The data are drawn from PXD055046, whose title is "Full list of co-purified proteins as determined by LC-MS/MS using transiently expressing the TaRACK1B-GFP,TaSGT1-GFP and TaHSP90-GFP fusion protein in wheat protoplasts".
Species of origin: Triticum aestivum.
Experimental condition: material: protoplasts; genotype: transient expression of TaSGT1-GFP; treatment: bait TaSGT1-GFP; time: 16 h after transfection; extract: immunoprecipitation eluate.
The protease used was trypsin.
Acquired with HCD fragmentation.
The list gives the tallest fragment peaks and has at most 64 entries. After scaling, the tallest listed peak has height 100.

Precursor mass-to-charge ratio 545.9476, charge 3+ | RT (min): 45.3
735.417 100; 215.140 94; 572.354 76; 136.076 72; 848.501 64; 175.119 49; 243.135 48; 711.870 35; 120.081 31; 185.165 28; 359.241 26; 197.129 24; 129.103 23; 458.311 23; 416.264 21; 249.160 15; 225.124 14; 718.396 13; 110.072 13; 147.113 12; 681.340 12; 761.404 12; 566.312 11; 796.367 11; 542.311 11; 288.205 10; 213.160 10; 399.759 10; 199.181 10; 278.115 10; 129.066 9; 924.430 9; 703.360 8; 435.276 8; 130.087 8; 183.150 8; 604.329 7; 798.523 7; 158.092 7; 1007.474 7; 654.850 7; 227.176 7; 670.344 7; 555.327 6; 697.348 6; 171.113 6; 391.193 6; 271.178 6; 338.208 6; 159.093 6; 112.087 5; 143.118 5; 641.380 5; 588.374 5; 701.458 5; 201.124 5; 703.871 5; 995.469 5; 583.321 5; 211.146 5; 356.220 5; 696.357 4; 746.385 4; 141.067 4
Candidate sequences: {"KQWVVAGADDMFIR": "99%"}
PTMs: none; Chemical formula: C74H114N20O20S; Mass error: -1.8 ppm; Share of listed intensity explained: 17%; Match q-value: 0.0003; Measured neutral mass: 1634.821 Da; Order taken from the database: K1-V4, G7-A8
Marked peaks:
y1	175.12
y2	288.21
y3	435.28
y4	566.31
y5	681.34
y6	796.37
y8	924.43
y9	995.47
b4	542.31
b5	641.38
y1-NH3	158.09
y2-NH3	271.18
immonium R-NH3	112.09
immonium F	120.08
immonium W	159.09